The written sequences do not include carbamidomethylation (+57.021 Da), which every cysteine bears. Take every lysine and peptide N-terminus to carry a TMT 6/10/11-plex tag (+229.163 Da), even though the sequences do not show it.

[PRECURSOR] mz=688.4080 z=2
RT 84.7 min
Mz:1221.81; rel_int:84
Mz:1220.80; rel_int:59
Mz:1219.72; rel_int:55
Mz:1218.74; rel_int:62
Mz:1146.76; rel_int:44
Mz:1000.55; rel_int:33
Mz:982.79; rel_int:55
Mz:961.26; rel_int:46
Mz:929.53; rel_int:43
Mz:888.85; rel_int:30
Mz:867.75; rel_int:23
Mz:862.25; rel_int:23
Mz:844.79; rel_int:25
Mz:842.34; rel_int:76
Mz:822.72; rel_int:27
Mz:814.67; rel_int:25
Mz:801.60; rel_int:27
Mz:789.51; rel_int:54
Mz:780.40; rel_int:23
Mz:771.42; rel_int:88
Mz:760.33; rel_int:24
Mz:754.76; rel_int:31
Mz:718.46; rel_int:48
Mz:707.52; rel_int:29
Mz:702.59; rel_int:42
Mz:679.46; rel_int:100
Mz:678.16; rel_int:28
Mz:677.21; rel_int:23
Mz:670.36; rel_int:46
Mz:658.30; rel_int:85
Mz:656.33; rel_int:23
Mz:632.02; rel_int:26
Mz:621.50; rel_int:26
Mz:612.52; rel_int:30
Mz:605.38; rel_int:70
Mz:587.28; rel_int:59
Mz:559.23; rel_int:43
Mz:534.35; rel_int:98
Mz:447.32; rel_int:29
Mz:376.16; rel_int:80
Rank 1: GGGWALASAK (near certain)
Intensity explained: 47%
Source protein: Neutral cholesterol ester hydrolase 1 (NCEH1, Q6PIU2)
Position in protein: 114-123
Species: Homo sapiens
Peptide ends: one end was not made by the enzyme
Order not shown by the fragments: G1-W4
Fragment assignments: 376.16 (y(1)); 447.32 (y(2)); 534.35 (y(3)); 605.38 (y(4)); 718.46 (y(5)); 789.51 (y(6)); 587.28 (b(4)); 658.30 (b(5)); 771.42 (b(6)); 842.34 (b(7)); 929.53 (b(8)); 1000.55 (b(9)); 679.46 (precursor-H2O++)

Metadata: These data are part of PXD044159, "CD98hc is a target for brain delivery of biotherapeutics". This sample is of Homo sapiens origin. The proteins were cleaved with trypsin. Acquired on Orbitrap Fusion with CID. Fragments were measured at unit resolution, so match them within 0.5 m/z.